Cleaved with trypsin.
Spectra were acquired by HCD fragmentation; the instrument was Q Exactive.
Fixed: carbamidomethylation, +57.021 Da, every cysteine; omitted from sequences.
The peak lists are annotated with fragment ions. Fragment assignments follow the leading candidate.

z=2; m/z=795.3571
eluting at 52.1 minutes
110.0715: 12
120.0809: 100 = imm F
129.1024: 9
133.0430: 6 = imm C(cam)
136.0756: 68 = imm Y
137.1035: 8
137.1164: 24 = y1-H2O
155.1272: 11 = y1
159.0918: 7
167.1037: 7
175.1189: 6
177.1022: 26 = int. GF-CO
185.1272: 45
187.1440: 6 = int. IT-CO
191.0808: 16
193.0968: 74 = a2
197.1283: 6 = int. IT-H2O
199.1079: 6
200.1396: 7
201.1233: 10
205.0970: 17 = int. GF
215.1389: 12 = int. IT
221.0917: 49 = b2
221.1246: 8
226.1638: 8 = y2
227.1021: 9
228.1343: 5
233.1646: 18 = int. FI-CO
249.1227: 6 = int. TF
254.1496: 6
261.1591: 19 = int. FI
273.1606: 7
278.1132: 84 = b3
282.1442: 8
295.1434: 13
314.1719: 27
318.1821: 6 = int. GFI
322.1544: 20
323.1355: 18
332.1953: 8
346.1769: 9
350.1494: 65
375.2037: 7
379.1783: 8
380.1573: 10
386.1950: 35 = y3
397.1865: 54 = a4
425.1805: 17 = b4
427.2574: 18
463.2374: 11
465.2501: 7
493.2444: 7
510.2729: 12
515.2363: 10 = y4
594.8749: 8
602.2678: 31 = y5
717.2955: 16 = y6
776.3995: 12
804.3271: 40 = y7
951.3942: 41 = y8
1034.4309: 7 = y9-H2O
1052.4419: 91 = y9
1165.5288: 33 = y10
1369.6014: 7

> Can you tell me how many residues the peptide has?
Length: 14 residues.

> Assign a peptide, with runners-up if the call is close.
GYGFITFSDSECAK(+8)
Confidence: 99%

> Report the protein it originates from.
RNA-binding protein 39 (RBM39, Q14498), residues 292 to 305.

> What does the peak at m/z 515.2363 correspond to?
mz=515.2363; ion=y4; description=the last 4 residues (ECAK), charge 1+

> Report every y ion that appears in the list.
y1, y2, y3, y4, y5, y6, y7, y8, y9 and y10.

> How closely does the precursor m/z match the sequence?
Using the theoretical m/z of 795.3552, one obtains an error of +2.4 ppm.